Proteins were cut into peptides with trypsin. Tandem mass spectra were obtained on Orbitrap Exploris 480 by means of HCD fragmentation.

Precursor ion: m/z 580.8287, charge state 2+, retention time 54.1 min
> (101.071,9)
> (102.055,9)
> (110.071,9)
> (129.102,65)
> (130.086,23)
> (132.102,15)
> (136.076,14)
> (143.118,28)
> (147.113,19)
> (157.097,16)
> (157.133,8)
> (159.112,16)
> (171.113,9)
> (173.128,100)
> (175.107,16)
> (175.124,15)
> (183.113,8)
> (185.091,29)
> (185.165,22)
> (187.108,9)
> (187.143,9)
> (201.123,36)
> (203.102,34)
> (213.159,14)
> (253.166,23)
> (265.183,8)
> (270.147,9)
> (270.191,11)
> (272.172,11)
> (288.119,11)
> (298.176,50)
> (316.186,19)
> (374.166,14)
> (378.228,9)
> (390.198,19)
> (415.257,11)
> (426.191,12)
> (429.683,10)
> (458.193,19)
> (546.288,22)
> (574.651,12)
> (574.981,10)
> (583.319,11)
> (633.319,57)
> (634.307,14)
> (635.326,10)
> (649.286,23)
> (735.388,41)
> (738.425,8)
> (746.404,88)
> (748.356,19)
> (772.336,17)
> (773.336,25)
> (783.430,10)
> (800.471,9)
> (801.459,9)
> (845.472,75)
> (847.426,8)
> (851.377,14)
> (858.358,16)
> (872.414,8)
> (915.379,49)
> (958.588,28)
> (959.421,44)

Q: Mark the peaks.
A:
| m/z | ion |
|---|---|
| 147.113 | y1 |
| 390.198 | y3 |
| 546.288 | y5 |
| 633.319 | y6 |
| 746.404 | y7 |
| 845.472 | y8 |
| 203.102 | b2 |
| 316.186 | b3 |
| 415.257 | b4 |
| 129.102 | y1-H2O |
| 130.086 | y1-NH3 |
| 185.091 | b2-H2O |
| 298.176 | b3-H2O |
| 175.107 | a2 |
| 102.055 | E immonium |

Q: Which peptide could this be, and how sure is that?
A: TTIVLSGVNEK
Reliability: 99%
Lower-ranked matches: none close

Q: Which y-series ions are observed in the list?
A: y1, y3, y5, y6, y7 and y8.

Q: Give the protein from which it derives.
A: C4-dicarboxylic acid transporter DauA (dauA, A0A6N2WUC7, Bacteroides intestinalis), residues 514 to 524 (not unique: other genes encoding it, 5).